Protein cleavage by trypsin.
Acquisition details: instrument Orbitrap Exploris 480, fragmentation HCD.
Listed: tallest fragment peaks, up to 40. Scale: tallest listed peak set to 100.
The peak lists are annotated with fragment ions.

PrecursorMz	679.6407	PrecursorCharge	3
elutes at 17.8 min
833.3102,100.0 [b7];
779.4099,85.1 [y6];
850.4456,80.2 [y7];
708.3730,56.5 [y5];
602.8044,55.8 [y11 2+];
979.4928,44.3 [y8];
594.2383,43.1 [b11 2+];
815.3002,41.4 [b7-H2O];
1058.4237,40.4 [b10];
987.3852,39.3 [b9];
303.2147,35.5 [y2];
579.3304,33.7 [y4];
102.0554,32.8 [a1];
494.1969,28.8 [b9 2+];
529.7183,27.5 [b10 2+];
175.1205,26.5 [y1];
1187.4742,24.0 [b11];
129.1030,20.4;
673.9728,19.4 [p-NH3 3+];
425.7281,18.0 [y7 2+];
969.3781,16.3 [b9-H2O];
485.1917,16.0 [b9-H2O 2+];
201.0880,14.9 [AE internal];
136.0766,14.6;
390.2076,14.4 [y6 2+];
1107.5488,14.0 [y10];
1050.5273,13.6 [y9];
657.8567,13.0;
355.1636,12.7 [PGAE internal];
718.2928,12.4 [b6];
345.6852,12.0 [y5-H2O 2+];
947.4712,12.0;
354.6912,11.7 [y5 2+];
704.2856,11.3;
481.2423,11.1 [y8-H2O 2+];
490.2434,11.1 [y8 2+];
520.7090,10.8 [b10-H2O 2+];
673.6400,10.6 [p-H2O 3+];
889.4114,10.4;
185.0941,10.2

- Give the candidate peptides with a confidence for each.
  - EMGREDDPGAEAAEFEKR (high, 99%)